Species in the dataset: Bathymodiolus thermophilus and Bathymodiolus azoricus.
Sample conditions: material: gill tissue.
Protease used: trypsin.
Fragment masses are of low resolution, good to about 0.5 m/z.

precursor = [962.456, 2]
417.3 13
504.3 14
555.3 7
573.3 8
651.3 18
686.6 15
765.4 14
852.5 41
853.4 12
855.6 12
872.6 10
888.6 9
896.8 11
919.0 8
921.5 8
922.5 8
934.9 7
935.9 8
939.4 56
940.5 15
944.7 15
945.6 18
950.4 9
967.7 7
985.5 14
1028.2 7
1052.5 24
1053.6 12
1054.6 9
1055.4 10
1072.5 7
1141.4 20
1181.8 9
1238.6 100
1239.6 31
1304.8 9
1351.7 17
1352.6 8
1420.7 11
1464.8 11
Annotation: 417.3: y3 +NQR; 504.3: y4 +S; 651.3: y5 +F; 765.4: y6 +N; 852.5: y7 +S; 939.4: y8 +S; 1052.5: y9 +L; 1238.6: y11 +GE; 1351.7: y12 +L; 1464.8: y13 +L; 573.3: b5; 686.6: b6 +L; 872.6: b8 +GE; 985.5: b9 +L; 1072.5: b10 +S; 1420.7: b13 +SNF; 921.5: y8-H2O; 922.5: y8-NH3; 555.3: b5-H2O; 1055.4: b10-NH3; 853.4: y7 M+1; 940.5: y8 M+1; 1053.6: y9 M+1; 1239.6: y11 M+1; 1352.6: y12 M+1
Candidate peptides:
  NDTELLGELSSNFSNQR (confidence 99%)
Monoisotopic mass: 1922.8970 Da
Share of listed intensity explained: 75%
Cleavages seen: 10 of 16
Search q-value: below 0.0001